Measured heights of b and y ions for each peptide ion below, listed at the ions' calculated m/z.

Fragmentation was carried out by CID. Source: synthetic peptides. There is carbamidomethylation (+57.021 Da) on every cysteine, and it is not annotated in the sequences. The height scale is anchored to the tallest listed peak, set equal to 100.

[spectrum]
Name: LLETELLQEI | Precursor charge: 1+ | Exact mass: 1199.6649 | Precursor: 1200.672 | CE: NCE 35
mz	intensity	Ion
457.266	3.0	b4
586.308	9.0	b5
615.371	4.0	y5
699.392	29.0	b6
744.414	2.0	y6
812.476	42.0	b7
845.461	2.0	y7
940.535	47.0	b8
974.504	3.0	y8
1069.578	100.0	b9
1087.588	17.0	y9

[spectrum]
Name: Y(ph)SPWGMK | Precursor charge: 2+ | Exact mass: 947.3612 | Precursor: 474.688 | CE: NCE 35
mz	intensity	Ion
147.113	1.0	y1
278.153	1.0	y2
309.657	2.0	y5(2+)
331.069	34.0	b2
335.175	8.0	y3
428.122	1.0	b3
521.254	3.0	y4
614.201	4.0	b4
618.307	100.0	y5
671.223	2.0	b5
705.339	2.0	y6
802.263	4.0	b6

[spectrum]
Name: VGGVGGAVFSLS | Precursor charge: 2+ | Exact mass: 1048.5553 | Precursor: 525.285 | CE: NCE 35
mz	intensity	Ion
214.119	5.0	b3
219.134	17.5	y2
306.166	17.5	y3
313.187	15.0	b4
370.208	7.5	b5
427.230	7.5	b6
453.234	97.5	y4
552.303	32.5	y5
597.336	100.0	b8
623.340	5.0	y6
680.361	10.0	y7
737.383	25.0	y8
744.404	52.5	b9
831.436	87.5	b10
836.451	12.5	y9
944.520	95.0	b11

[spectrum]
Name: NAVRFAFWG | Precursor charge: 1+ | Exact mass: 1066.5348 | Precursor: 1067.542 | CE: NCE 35
mz	intensity	Ion
409.187	2.0	y3
441.257	39.0	b4
480.224	3.0	y4
588.325	12.0	b5
627.293	5.0	y5
659.362	17.0	b6
783.394	28.0	y6
806.431	35.0	b7
882.462	24.0	y7
953.499	15.0	y8
992.510	100.0	b8

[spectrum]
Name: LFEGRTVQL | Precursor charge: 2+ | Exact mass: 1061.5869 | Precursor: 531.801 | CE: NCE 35
mz	intensity	Ion
260.160	13.0	y2
261.160	25.0	b2
359.229	1.0	y3
390.202	6.0	b3
401.725	28.0	y7(2+)
402.224	5.0	b7(2+)
460.277	3.0	y4
466.253	100.0	b8(2+)
475.259	7.0	y8(2+)
603.325	3.0	b5
673.399	19.0	y6
704.373	2.0	b6
802.442	61.0	y7
803.441	55.0	b7
931.500	9.0	b8
949.510	3.0	y8

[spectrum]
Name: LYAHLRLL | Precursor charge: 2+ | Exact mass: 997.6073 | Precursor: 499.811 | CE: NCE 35
mz	intensity	Ion
243.129	3.0	b4(2+)
245.186	7.0	y2
257.689	2.0	y4(2+)
277.155	30.0	b2
299.671	6.0	b5(2+)
326.219	53.0	y5(2+)
348.192	6.0	b3
361.737	88.0	y6(2+)
377.722	36.0	b6(2+)
401.287	31.0	y3
434.264	91.0	b7(2+)
443.269	99.0	y7(2+)
485.251	34.0	b4
514.371	58.0	y4
598.335	16.0	b5
651.430	57.0	y5
722.467	100.0	y6
754.436	18.0	b6
867.520	16.0	b7
885.531	11.0	y7

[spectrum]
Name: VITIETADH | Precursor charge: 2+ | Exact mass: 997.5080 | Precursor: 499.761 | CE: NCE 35
mz	intensity	Ion
213.160	23.0	b2
314.207	8.0	b3
342.141	3.0	y3
393.685	9.0	y7(2+)
427.292	5.0	b4
443.188	8.0	y4
450.227	2.0	y8(2+)
556.334	4.0	b5
572.231	18.0	y5
657.382	2.0	b6
685.315	14.0	y6
786.363	100.0	y7

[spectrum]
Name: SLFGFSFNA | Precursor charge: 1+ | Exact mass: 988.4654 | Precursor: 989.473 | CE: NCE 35
mz	intensity	Ion
351.166	2.0	y3
405.213	4.0	b4
438.198	10.0	y4
552.282	31.0	b5
585.267	16.0	y5
639.314	26.0	b6
642.288	26.0	y6
786.382	43.0	b7
789.357	100.0	y7
900.425	51.0	b8
902.441	2.0	y8

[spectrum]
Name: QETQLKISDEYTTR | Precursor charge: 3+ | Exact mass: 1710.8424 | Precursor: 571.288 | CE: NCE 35
mz	intensity	Ion
175.119	3.6	y1
258.108	7.1	b2
270.642	7.1	y4(2+)
276.167	8.9	y2
359.156	5.4	b3
377.214	60.7	y3
392.677	5.4	y6(2+)
421.243	3.6	b7(2+)
436.193	10.7	y7(2+)
464.759	3.6	b8(2+)
487.215	3.6	b4
492.735	28.6	y8(2+)
522.272	10.7	b9(2+)
540.278	91.1	y4
556.783	66.1	y9(2+)
586.793	1.8	b10(2+)
600.299	5.4	b5
613.325	35.7	y10(2+)
668.325	7.1	b11(2+)
669.320	83.9	y5
677.354	16.1	y11(2+)
718.849	8.9	b12(2+)
728.394	96.4	b6
769.373	3.6	b13(2+)
784.347	50.0	y6
792.399	7.1	y13(2+)
871.379	100.0	y7
984.463	32.2	y8